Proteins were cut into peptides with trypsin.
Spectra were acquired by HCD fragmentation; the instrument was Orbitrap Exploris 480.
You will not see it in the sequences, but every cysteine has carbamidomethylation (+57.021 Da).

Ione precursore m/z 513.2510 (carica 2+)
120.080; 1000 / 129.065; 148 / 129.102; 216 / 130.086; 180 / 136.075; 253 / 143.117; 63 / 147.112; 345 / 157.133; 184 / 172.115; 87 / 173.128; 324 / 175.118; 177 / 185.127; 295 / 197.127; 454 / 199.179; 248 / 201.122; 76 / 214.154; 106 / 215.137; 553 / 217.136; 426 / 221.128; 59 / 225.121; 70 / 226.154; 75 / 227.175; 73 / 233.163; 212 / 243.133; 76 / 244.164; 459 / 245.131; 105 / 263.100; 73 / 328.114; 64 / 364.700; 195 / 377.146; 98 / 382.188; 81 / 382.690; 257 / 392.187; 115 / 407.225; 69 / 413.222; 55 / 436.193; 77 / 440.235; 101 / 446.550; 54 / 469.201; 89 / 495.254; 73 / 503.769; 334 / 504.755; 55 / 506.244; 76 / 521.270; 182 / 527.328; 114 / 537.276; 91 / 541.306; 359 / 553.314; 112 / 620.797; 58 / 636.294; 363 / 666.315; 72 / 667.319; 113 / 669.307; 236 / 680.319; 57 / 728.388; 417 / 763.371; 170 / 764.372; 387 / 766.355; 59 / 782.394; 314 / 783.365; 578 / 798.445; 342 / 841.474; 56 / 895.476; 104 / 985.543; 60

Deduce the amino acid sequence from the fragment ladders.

Neutral mass 1024.487 Da (precursor m/z 513.2510, 2+).

We read the y series from the C-terminus, starting from water plus a proton (19.018):
y1 147.112: +128.094 = K
y2 244.164: +97.052 = P
y3 407.225: +163.061 = Y
y4 521.270: +114.045 = N
y5 636.294: +115.024 = D
y6 783.365: +147.071 = F
What remains between the final y ion and the whole peptide (MH+)? 242.13 = possibly E + L/I, or K + N

These steps get as far as {242.13}FDNYPK, leaving the gaps open.

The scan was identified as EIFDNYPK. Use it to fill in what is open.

EI weighs 242.127, for the gap of 242.13.
The whole peptide comes to 1024.487 Da, against 1024.487 measured.

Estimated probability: 0.99
What each peak is: 120.080 imm. F; 129.102 y1-H2O; 130.086 y1-NH3; 136.075 imm. Y; 147.112 y1; 215.137 a2; 225.121 b2-H2O; 226.154 y2-H2O; 243.133 b2; 244.164 y2; 377.146 int. FDN; 392.187 y6^2; 407.225 y3; 521.270 y4; 636.294 y5; 783.365 y6